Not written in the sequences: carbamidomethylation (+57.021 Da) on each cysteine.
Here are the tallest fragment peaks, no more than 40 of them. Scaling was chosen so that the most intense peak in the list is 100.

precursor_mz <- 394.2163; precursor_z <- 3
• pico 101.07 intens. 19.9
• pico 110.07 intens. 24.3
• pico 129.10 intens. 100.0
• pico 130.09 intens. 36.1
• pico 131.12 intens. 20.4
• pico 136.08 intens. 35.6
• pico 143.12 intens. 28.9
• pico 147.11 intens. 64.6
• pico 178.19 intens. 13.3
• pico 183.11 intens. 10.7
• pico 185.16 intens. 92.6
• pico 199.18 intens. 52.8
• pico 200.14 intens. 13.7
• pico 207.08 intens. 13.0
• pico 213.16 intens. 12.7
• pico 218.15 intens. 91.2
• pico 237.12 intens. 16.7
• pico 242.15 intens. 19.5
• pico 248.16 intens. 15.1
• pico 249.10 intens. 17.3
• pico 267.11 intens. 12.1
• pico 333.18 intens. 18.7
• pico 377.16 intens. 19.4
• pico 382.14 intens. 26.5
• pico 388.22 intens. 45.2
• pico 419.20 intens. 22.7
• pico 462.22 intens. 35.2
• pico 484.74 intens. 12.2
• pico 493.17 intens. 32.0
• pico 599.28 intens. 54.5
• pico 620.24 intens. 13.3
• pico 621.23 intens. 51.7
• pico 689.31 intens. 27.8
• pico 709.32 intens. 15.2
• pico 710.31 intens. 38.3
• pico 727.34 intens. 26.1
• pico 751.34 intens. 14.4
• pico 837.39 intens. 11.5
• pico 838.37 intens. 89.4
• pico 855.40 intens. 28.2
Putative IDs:
* VLIQQHEDAK	99%
Modified residues: none
Molecular formula: C51H85N15O17
Precursor error: +1.9 ppm
Measured neutral mass: 1179.627 Da
Residues whose order the peaks leave open: V1-L2
Marked peaks:
• pico 101.07 intens. 19.9 [imm(Q)]
• pico 110.07 intens. 24.3 [imm(H)]
• pico 129.10 intens. 100.0 [y1-18]
• pico 130.09 intens. 36.1 [y1-17]
• pico 131.12 intens. 20.4 [?]
• pico 136.08 intens. 35.6 [?]
• pico 143.12 intens. 28.9 [?]
• pico 147.11 intens. 64.6 [y1]
• pico 178.19 intens. 13.3 [?]
• pico 183.11 intens. 10.7 [?]
• pico 185.16 intens. 92.6 [a2]
• pico 199.18 intens. 52.8 [?]
• pico 200.14 intens. 13.7 [y2-18]
• pico 207.08 intens. 13.0 [?]
• pico 213.16 intens. 12.7 [b2]
• pico 218.15 intens. 91.2 [y2]
• pico 237.12 intens. 16.7 [?]
• pico 242.15 intens. 19.5 [int IQ]
• pico 248.16 intens. 15.1 [?]
• pico 249.10 intens. 17.3 [int HE-18]
• pico 267.11 intens. 12.1 [int HE]
• pico 333.18 intens. 18.7 [y3]
• pico 377.16 intens. 19.4 [?]
• pico 382.14 intens. 26.5 [int HED]
• pico 388.22 intens. 45.2 [?]
• pico 419.20 intens. 22.7 [y7-18(2+)]
• pico 462.22 intens. 35.2 [y4]
• pico 484.74 intens. 12.2 [y8(2+)]
• pico 493.17 intens. 32.0 [?]
• pico 599.28 intens. 54.5 [y5]
• pico 620.24 intens. 13.3 [?]
• pico 621.23 intens. 51.7 [?]
• pico 689.31 intens. 27.8 [?]
• pico 709.32 intens. 15.2 [y6-18]
• pico 710.31 intens. 38.3 [y6-17]
• pico 727.34 intens. 26.1 [y6]
• pico 751.34 intens. 14.4 [?]
• pico 837.39 intens. 11.5 [y7-18]
• pico 838.37 intens. 89.4 [y7-17]
• pico 855.40 intens. 28.2 [y7]

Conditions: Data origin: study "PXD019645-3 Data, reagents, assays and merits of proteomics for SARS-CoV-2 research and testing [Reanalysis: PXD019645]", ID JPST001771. Sample details: material: cells. Peptides were generated by digestion with trypsin. Spectra from Orbitrap Fusion Lumos.